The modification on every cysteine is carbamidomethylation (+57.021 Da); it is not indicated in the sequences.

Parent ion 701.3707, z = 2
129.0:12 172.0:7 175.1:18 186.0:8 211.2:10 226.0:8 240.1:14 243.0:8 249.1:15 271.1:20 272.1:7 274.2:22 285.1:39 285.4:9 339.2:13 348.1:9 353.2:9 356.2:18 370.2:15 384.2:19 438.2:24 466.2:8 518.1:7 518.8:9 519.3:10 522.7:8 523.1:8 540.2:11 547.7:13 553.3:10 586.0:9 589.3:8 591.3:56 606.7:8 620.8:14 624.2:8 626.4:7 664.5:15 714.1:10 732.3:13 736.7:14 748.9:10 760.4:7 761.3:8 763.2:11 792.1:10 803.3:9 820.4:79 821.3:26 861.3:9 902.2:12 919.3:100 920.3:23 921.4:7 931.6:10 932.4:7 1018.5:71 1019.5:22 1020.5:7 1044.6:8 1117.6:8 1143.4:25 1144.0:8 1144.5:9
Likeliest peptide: IGNVVVGGDTSEVR (confidence 99%)
Modified residues: none | Molecular formula: C58H100N18O22 | Calculated mass: 1400.7260 Da | Bond coverage: 8 of 13 | Organism: Trichodesmium erythraeum
Explained peaks: y1 (175.1), y2 (274.2), b3 (285.1), a4 (356.2), b4 (384.2), b5-NH3 (466.2), y5 (591.3), y7 (763.2), y8-NH3 (803.3), y8 (820.4), y8 M+1 (821.3), y9 (919.3), y9 M+1 (920.3), y10 (1018.5), y10 M+1 (1019.5), y11 (1117.6)

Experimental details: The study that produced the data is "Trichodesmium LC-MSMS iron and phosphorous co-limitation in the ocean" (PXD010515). The sample was taken from Trichodesmium erythraeum IMS101. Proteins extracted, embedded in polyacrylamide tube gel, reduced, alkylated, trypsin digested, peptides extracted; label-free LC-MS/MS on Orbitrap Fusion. Sample details: strain: IMS101. The digestion used trypsin. Spectra were acquired on Orbitrap Fusion. Fragments were measured at unit resolution, so match them within 0.5 m/z.